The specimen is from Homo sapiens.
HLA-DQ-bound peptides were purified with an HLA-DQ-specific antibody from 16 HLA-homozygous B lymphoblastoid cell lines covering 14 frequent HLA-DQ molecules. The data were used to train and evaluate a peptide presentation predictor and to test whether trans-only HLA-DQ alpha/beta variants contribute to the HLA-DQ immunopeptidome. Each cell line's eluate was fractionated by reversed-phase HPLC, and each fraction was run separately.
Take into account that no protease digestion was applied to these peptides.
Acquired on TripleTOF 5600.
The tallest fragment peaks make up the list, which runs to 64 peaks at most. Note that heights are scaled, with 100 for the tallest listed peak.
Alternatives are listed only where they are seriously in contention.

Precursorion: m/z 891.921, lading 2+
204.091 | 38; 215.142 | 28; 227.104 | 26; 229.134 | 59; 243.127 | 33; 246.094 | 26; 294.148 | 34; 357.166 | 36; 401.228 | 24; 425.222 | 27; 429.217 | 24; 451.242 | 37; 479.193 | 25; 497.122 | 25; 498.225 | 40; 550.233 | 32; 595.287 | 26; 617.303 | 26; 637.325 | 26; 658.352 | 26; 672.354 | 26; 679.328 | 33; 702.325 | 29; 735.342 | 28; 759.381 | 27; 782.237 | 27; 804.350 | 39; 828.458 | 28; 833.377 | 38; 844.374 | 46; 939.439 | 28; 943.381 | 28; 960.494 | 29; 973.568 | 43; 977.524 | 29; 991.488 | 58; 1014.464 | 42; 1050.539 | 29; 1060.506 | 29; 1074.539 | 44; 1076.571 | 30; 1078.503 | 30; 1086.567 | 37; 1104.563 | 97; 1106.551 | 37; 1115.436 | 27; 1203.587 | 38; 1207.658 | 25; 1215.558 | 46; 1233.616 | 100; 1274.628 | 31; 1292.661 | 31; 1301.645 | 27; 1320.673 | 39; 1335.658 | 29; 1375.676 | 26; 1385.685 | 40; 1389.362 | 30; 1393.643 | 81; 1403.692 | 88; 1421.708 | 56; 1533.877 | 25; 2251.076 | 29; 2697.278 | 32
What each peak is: 1233.616 = b11; 1104.563 = b10; 1403.692 = b13-H2O; 1393.643 = y13; 991.488 = b9; 1421.708 = b13; 1106.551 = y10; 1086.567 = b10-H2O; 550.233 = y5; 1076.571 = a10; 215.142 = a2; 759.381 = b14-NH3++; 617.303 = b11++; 595.287 = y11-H2O++; 429.217 = b4-H2O
Proposed sequence: ELFGETARSIESTLDD - good
Mods: none
Calculated mass: 1781.8319 Da
Explained intensity: 32%
Bond coverage: 6 of 15
From protein: Agrin (AGRN, O00468)
Position in protein: 1160-1175
Taxon: Homo sapiens
Measured neutral mass: 1781.827 Da